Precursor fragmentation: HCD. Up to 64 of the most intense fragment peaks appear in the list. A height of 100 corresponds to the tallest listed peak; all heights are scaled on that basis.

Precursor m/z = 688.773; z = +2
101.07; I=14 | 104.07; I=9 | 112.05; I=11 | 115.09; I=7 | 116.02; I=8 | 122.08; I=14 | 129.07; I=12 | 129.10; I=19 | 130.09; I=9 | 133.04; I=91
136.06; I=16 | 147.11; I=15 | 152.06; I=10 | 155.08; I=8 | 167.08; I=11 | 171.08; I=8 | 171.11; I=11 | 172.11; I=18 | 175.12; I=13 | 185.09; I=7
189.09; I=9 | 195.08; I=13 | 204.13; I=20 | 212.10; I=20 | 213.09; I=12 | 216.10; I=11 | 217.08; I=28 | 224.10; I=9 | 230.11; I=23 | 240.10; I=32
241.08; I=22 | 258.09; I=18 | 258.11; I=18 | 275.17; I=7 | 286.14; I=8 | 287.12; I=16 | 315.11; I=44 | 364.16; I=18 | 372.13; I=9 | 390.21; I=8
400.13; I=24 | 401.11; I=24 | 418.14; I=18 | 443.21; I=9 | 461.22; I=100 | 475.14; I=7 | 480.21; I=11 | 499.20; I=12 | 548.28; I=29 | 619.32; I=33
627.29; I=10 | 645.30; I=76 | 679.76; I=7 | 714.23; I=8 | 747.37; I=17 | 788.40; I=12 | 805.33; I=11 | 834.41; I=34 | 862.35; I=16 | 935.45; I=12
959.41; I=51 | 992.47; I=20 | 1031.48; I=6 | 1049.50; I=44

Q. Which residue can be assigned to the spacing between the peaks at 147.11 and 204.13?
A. Gap: 57.02 | Match: glycine (G) | Residue mass: 57.02

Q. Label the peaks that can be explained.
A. 147.11 y(1), 204.13 y(2), 364.16 y(3), 461.22 y(4), 645.30 y(6), 805.33 y(7), 862.35 y(8), 959.41 y(9), 480.21 y(9)^2, 258.11 b(2), 418.14 b(3), 129.10 y(1)-H2O, 130.09 y(1)-NH3, 443.21 y(4)-H2O, 627.29 y(6)-H2O, 240.10 b(2)-H2O, 241.08 b(2)-NH3, 400.13 b(3)-H2O, 401.11 b(3)-NH3, 714.23 b(6)-H2O, 101.07 a(1), 230.11 a(2), 679.76 p-H2O^2, 155.08 PG internal, 167.08 PS-H2O internal, 185.09 PS internal, 258.09 C(cam)P internal, 315.11 C(cam)PG internal, 475.14 C(cam)PGC(cam) internal, 499.20 PGC(cam)PS internal, 133.04 imm. C(cam)

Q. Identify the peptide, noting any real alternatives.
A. QEC(cam)PGC(cam)PSPC(cam)GK (confidence 99%)